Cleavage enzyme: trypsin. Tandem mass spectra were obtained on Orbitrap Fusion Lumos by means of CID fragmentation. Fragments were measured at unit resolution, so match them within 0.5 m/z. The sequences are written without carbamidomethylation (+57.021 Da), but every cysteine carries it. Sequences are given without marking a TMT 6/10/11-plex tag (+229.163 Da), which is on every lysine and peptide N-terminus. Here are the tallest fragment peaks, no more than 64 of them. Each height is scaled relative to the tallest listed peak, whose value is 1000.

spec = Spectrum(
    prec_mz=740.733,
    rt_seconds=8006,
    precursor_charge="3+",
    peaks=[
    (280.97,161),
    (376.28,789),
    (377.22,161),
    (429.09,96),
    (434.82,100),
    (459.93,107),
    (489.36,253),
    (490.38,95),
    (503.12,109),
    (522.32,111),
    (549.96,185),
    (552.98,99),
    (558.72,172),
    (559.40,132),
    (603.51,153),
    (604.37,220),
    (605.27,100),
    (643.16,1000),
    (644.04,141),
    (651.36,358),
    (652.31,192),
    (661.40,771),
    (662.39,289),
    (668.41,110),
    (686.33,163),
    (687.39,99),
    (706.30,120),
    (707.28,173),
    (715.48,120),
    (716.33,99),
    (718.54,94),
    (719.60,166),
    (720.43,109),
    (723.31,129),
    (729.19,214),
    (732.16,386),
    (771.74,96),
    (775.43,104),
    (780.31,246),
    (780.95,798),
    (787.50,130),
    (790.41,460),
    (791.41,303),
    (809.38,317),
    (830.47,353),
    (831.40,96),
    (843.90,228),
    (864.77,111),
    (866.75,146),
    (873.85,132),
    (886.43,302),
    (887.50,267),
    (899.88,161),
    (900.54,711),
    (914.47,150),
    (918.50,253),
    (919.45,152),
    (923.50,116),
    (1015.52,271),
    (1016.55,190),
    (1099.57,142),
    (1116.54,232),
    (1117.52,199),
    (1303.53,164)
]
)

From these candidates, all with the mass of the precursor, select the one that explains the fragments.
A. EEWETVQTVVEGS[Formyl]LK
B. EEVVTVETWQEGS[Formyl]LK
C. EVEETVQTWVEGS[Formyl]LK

Answer: B
Count of matched b and y ions: 6 for A, 15 for B and 6 for C.

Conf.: 90%
Assigned peaks: 643.16 [b9-H2O 2+]; 376.28 [y1]; 661.40 [y4]; 790.41 [y5]; 809.38 [b12 2+]; 791.41 [y5 iso1]; 886.43 [b6]; 662.39 [y4 iso1]; 1015.52 [b7]; 489.36 [y2]; 918.50 [y6]; 780.31 [b11 2+]; 1116.54 [b8]; 604.37 [y3]; 1117.52 [b8 iso1]; 1016.55 [b7 iso1]; 549.96 [b8-H2O 2+]; 558.72 [b8 2+]; 686.33 [b4]; 377.22 [y1 iso1]; 603.51 [y8 2+]; 919.45 [y6 iso1]; 866.75 [b13 2+ or y13 2+]; 787.50 [b5]; 459.93 [y6 2+]; 605.27 [y3 iso1]; 552.98 [y7 2+]; 490.38 [y2 iso1]